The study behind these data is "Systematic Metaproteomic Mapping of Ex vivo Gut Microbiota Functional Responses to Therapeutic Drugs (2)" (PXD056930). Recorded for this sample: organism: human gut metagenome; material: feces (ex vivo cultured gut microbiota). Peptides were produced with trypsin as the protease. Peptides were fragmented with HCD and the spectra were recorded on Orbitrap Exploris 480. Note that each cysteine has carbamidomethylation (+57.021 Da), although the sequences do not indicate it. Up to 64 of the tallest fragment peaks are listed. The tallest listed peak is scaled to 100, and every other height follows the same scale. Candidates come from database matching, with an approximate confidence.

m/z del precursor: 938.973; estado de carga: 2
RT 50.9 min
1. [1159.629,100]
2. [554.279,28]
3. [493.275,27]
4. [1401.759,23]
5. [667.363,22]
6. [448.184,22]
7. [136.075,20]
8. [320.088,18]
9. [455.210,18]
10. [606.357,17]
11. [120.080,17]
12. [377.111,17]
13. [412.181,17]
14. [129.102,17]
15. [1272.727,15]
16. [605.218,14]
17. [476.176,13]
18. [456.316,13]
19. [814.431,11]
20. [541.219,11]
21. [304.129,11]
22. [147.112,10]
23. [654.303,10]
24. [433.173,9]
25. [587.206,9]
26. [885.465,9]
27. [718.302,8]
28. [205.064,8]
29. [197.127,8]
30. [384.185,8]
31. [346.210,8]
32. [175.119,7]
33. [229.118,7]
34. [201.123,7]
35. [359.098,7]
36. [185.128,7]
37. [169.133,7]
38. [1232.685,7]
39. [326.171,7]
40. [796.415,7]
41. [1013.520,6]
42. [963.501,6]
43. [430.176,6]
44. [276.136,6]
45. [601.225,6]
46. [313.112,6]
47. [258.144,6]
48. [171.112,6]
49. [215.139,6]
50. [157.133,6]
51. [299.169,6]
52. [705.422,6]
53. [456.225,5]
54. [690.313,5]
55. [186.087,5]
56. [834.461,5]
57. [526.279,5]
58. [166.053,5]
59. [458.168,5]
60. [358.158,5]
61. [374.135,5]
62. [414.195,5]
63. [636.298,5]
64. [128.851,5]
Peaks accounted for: y1 = 147.11, y3 = 346.21, y4 = 493.28, y5 = 606.36, y6 = 705.42, y7 = 834.46, y8 = 963.50, y10 = 1159.63, y11 = 1272.73, y12 = 1401.76, b3 = 320.09, b4 = 377.11, b5 = 476.18, b6 = 605.22, b7 = 718.30, y1-H2O = 129.10, y2-NH3 = 258.14, b4-CH4SO = 313.11, b4-H2O = 359.10, b5-CH4SO = 412.18, b5-H2O = 458.17, b6-CH4SO = 541.22, b6-H2O = 587.21, b7-CH4SO = 654.30, a5 = 448.18, int. PV-CO = 169.13, int. PV = 197.13, int. VE-CO = 201.12, int. M(ox)G = 205.06, int. VE = 229.12, int. M(ox)GV = 304.13, int. PVE = 326.17, int. VEE = 358.16, int. M(ox)GVE = 433.17, int. PVEE = 455.21, int. PVEEV = 554.28, int. PVEEVI = 667.36, immonium F = 120.08
Assignment: GDM(ox)GVEIPVEEVIFAQK (secure)
Modified residues: oxidation on M3 | Chemical formula: C83H133N19O28S | Intensity explained: 75% | Stretches of unproven order: G1-M3, P8-V9, A15-Q16